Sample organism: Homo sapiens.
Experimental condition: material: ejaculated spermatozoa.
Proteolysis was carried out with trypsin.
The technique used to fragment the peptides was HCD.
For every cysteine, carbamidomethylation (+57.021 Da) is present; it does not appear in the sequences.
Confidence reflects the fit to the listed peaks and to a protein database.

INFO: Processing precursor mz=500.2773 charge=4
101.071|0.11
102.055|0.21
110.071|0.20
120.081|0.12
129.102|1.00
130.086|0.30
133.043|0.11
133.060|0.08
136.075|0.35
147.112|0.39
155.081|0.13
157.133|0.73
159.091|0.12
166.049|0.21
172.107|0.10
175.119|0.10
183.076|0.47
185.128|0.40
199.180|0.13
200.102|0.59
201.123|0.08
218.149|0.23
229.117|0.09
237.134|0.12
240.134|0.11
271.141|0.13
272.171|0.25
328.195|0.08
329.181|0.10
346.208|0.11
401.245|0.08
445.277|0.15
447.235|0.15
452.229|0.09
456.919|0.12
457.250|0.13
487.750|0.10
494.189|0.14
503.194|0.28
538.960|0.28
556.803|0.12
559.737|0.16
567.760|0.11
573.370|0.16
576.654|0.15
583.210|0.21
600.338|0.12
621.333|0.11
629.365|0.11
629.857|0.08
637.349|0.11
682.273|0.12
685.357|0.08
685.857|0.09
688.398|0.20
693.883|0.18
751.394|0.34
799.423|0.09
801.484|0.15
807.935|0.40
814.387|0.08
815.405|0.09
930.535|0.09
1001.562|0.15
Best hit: AQALLDEKQAELDKVQAK
Probability: 0.99
Calculated mass: 1997.0793 Da | Error: +0.4 ppm | From protein: Dynein axonemal heavy chain 8 (DNAH8, Q96JB1) | Protein positions: 3311-3328 | Stretches of unproven order: A1-Q2, K8-Q9, A10-E11
Labelled peaks:
147.11  y1+
218.15  y2+
346.21  y3+
445.28  y4+
573.37  y5+
688.40  y6+
801.48  y7+
401.25  y7++
1001.56  y9+
629.37  y11++
693.88  y12++
751.39  y13++
807.94  y14++
538.96  y14+++
576.65  y15+++
600.34  y16+++
200.10  b2+
271.14  b3+
129.10  y1-H2O+
130.09  y1-NH3+
201.12  y2-NH3+
328.20  y3-H2O+
329.18  y3-NH3+
457.25  y8-NH3++
556.80  y10-NH3++
799.42  y14-NH3++
183.08  b2-NH3+
172.11  a2+
157.13  int(AL-CO)
185.13  int(AL)
229.12  int(LD)
101.07  imm Q
102.06  imm E